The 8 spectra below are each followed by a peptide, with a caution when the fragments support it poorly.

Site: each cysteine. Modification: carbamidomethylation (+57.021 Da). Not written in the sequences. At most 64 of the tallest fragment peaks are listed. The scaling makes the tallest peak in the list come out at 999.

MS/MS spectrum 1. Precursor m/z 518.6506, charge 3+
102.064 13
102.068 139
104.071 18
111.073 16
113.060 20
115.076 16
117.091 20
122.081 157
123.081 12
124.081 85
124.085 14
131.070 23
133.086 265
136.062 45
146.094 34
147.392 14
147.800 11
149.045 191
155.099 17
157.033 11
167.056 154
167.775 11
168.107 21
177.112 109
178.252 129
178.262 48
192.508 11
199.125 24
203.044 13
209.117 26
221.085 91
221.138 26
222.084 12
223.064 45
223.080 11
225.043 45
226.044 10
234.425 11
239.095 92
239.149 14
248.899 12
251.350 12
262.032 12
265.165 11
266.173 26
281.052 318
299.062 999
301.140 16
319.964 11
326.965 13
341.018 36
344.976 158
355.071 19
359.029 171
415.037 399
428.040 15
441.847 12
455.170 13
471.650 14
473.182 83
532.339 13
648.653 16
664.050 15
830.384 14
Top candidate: no confident match

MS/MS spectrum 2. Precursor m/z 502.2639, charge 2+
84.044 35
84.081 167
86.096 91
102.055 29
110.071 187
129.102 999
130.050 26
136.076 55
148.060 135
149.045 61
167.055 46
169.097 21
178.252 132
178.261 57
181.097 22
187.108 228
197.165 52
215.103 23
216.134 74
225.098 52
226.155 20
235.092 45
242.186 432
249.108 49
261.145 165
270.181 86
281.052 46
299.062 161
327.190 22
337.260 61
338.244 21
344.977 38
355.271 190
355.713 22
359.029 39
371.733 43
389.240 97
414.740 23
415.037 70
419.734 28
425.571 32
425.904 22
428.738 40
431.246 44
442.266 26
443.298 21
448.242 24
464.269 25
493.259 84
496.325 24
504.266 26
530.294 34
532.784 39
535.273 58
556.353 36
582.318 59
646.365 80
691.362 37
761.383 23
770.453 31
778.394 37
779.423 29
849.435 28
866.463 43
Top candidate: HSFKKDLE
ID confidence: 0.70
Interpreted peaks: y(1) (148.060), y(2) (261.145), y(4) (504.266), y(6) (779.423), y(7) (866.463), b(2) (225.098), b(7)²⁺ (428.738), y(1)-H2O (130.050), y(7)-NH3 (849.435), b(7)-H2O²⁺ (419.734), p-H2O²⁺ (493.259), imm(E-H2O) (84.044), imm(K-NH3) (84.081), imm(L/I) (86.096), imm(E) (102.055), imm(H) (110.071)

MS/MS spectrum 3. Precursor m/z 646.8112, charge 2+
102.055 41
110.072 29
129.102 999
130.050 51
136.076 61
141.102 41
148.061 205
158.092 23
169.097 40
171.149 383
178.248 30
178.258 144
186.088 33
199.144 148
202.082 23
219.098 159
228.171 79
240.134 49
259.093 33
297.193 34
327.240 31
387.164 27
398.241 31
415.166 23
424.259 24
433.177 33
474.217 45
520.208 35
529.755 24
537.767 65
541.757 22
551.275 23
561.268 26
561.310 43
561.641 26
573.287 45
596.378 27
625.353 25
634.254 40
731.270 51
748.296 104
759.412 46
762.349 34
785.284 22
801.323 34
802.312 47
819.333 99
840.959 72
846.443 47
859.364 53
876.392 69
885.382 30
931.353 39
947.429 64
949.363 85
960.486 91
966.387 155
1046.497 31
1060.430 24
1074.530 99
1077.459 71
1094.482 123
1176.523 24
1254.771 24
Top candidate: unassigned

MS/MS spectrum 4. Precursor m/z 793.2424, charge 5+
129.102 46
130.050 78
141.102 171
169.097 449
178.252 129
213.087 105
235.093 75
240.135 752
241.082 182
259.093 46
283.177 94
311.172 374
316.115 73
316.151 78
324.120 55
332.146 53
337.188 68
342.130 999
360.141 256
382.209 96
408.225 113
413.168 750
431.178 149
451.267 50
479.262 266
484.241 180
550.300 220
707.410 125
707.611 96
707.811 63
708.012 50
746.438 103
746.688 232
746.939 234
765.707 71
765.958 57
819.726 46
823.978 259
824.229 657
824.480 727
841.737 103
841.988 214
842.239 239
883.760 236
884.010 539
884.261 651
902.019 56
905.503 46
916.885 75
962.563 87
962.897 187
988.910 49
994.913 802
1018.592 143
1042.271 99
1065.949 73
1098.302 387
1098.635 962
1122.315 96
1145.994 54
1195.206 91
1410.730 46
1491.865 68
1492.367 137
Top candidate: no peptide assigned

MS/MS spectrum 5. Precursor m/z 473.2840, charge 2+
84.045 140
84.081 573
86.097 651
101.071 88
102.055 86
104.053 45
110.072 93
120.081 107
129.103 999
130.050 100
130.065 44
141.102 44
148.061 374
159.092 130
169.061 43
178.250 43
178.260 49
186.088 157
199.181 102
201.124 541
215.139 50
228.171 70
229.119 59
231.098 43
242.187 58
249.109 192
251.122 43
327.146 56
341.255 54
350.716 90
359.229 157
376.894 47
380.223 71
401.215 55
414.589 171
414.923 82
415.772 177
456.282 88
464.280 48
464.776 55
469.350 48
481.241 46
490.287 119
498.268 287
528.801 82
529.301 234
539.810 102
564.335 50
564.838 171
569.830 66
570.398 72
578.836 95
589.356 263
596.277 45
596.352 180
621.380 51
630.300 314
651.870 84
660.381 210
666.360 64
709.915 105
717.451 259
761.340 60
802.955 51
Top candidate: DLKVKLTE
ID confidence: 0.95
Mods: none
Precursor mass error: -0.8 ppm
Cleavages seen: 6 of 7
Interpreted peaks: y(1) (148.061), y(2) (249.109), y(4) (490.287), y(5) (589.356), y(6) (717.451), y(6)²⁺ (359.229), y(7)²⁺ (415.772), b(2) (229.119), b(4) (456.282), y(1)-H2O (130.050), y(2)-H2O (231.098), y(6)-NH3²⁺ (350.716), a(2) (201.124), p-H2O²⁺ (464.280), p-NH3²⁺ (464.776), internal LKV (341.255), internal LKVK (469.350), imm(E-H2O) (84.045), imm(K-NH3) (84.081), imm(L/I) (86.097), imm(E) (102.055)

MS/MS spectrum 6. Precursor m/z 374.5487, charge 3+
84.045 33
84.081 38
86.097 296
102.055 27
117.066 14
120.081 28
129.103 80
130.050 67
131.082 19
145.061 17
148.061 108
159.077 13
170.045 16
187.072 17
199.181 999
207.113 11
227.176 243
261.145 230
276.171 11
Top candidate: KGLKVREYE
ID confidence: 0.60
Interpreted peaks: y(1) (148.061), y(1)-H2O (130.050), imm(E-H2O) (84.045), imm(K-NH3) (84.081), imm(L/I) (86.097), imm(E) (102.055)

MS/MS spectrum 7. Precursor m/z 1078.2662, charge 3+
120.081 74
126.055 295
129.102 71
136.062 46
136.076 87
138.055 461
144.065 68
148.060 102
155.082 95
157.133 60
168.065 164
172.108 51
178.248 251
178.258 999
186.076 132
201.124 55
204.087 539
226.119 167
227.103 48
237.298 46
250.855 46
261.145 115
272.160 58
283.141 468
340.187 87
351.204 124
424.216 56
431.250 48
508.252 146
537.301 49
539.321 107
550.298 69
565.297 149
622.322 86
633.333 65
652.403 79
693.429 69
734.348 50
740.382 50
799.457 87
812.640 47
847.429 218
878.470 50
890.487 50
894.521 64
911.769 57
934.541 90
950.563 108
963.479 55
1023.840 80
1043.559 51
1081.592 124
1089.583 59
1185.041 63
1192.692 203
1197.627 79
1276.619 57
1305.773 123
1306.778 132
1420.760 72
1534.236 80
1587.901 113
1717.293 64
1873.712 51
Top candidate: LLGQPLATGVLELPGQPGAPELPGQPVATVALE
ID confidence: 0.90
Mods: none
Precursor mass error: +0.4 ppm
Cleavages seen: 11 of 32
Interpreted peaks: y(1) (148.060), y(2) (261.145), y(4) (431.250), y(8) (799.457), y(11) (1081.592), y(14) (1420.760), b(7) (693.429), b(10) (950.563), b(12) (1192.692), b(13) (1305.773), b(16) (1587.901), b(13) isotope (1306.778)

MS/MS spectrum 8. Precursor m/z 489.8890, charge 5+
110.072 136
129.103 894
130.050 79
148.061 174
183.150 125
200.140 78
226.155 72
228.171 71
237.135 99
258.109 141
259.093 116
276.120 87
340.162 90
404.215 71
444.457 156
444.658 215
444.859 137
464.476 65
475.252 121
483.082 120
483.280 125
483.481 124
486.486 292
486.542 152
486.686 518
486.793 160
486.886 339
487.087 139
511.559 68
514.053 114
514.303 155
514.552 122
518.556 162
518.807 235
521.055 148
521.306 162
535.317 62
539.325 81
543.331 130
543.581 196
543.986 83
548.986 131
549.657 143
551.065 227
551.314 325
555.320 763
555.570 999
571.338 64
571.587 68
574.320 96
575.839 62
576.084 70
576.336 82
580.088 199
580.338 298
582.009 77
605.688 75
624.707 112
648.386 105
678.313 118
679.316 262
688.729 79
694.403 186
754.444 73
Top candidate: no confident match

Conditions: Sampled organism(s): Homo sapiens. Sample details: material: cell lysate affinity pull-down; extract: anti-HA pull-down. The protein sample was treated with Glu-C for digestion. The instrument was Orbitrap Fusion Lumos, and the fragmentation method was HCD.